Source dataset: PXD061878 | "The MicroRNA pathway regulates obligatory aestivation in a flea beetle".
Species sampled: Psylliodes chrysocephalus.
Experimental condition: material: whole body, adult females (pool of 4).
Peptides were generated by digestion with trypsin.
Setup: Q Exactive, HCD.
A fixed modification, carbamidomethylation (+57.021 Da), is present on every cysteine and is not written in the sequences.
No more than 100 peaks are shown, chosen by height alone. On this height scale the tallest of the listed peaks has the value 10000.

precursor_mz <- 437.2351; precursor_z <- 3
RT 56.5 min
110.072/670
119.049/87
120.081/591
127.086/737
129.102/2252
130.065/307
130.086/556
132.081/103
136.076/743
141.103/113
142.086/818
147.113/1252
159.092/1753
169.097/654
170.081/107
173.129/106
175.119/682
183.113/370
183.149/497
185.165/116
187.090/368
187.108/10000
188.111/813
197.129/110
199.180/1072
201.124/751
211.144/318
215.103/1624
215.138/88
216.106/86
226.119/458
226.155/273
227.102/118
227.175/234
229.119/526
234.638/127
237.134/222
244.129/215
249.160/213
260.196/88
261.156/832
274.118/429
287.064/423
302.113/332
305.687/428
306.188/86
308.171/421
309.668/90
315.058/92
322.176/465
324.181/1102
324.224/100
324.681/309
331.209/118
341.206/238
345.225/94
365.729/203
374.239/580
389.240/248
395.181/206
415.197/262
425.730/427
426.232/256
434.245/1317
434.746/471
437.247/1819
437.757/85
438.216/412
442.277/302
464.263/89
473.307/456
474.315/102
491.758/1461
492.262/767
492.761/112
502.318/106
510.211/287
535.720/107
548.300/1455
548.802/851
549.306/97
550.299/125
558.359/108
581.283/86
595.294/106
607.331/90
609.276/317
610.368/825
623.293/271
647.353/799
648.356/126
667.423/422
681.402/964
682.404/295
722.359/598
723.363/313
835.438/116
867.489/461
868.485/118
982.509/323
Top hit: DVLDWAHVINK
Probability: 99%
Runners-up: none found
Modifications: none; Elemental formula: C60H92N16O17; Calculated mass: 1308.6826 Da; Intensity explained: 65%; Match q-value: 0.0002; Precursor neutral mass: 1308.683 Da; Residues the ladder does not order: D1-V2
Fragment ions: 147.113: y(1), 261.156: y(2), 374.239: y(3), 473.307: y(4), 610.368: y(5), 305.687: y(5)++, 681.402: y(6), 341.206: y(6)++, 867.489: y(7), 434.245: y(7)++, 982.509: y(8), 491.758: y(8)++, 548.300: y(9)++, 215.103: b(2), 129.102: y(1)-H2O, 130.086: y(1)-NH3, 244.129: y(2)-NH3, 425.730: y(7)-NH3++, 187.108: a(2), 201.124: int. LD-CO, 229.119: int. LD, 237.134: int. HV, 274.118: int. DW-CO, 302.113: int. DW, 308.171: int. AHV, 395.181: int. WAH, 415.197: int. LDW, 464.263: int. HVIN, 510.211: int. DWAH, 110.072: immonium H, 159.092: immonium W, 188.111: a(2) M+1, 216.106: b(2) M+1, 306.188: y(5)++ M+1, 426.232: y(7)-NH3++ M+1, 434.746: y(7)++ M+1, 474.315: y(4) M+1, 492.262: y(8)++ M+1, 492.761: y(8)++ M+2, 548.802: y(9)++ M+1, 549.306: y(9)++ M+2, 682.404: y(6) M+1, 868.485: y(7) M+1